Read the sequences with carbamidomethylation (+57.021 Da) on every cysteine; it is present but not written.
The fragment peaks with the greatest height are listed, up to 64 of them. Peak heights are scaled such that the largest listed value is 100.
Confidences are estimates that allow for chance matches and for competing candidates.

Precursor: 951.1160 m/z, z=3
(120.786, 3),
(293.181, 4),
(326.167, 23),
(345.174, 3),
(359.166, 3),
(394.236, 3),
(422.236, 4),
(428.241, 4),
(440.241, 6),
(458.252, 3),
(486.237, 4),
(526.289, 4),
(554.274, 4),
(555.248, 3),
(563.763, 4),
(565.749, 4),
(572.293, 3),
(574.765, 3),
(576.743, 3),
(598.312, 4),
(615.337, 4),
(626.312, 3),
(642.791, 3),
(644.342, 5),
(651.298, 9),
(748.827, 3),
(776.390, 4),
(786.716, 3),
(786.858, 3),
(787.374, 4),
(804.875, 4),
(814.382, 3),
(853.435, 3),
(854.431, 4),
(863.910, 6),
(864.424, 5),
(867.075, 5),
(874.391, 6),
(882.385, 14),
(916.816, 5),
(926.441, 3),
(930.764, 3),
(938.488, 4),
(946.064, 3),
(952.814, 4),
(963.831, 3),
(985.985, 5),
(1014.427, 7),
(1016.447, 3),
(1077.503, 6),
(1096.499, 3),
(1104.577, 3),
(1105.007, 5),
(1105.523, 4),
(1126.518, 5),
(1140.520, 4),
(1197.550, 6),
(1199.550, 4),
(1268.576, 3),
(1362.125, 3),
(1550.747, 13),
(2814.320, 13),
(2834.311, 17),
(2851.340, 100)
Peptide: LTTAANAGDYSTLPDIVLMQDNSYQK plus a sodium ion in place of a proton (+21.982 Da), site not determined (confidence 40%)
Measured neutral mass: 2850.326 Da
Matched peaks:
882.39 → y7
1126.52 → y9 +LM
563.76 → y9++
1550.75 → y13
1105.01 → y19++
1140.52 → y20++ +A
1197.55 → y21++ +N
1268.58 → y23++ +AA
458.25 → b5
572.29 → b6 +N
555.25 → y9-NH3++
1096.50 → y19-NH3++
626.31 → b7-NH3
2851.34 → precursor

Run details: The peptides result from digestion with trypsin.